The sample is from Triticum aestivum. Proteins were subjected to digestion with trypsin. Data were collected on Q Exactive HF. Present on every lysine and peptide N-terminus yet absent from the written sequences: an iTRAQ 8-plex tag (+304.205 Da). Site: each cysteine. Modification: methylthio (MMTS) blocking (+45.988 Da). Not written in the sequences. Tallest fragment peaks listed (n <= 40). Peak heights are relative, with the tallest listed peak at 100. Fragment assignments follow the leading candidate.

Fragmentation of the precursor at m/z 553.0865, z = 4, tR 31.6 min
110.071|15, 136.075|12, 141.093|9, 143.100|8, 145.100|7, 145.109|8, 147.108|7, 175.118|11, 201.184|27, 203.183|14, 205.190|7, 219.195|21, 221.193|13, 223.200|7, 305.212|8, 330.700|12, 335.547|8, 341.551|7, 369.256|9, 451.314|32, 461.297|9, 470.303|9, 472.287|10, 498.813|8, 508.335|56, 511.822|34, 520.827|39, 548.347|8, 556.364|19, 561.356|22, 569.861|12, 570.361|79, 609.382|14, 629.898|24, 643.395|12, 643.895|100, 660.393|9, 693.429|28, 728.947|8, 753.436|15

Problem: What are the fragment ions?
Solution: whole tag = 305.21, b1^2+ = 369.26, y1 = 451.31, b3-18^2+ = 461.30, b3^2+ = 470.30, y2 = 508.34, b4-18^2+ = 511.82, b4^2+ = 520.83, b5-18^2+ = 561.36, b5^2+ = 570.36, y3 = 609.38, b6^2+ = 643.90, b7^2+ = 693.43, b8^2+ = 728.95, y5 = 753.44

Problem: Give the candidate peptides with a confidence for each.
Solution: KTTTVFVAGSTGK (prob. 0.99)

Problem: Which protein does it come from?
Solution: NAD(P)-binding domain-containing protein (LOC123151401, A0A3B6RLA5), residues 50 to 62; the same sequence is also encoded elsewhere (other genes: 2).

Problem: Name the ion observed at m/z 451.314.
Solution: The ion y1 gives the peak at m/z 451.314; it corresponds to the last residue (K), charge 1+.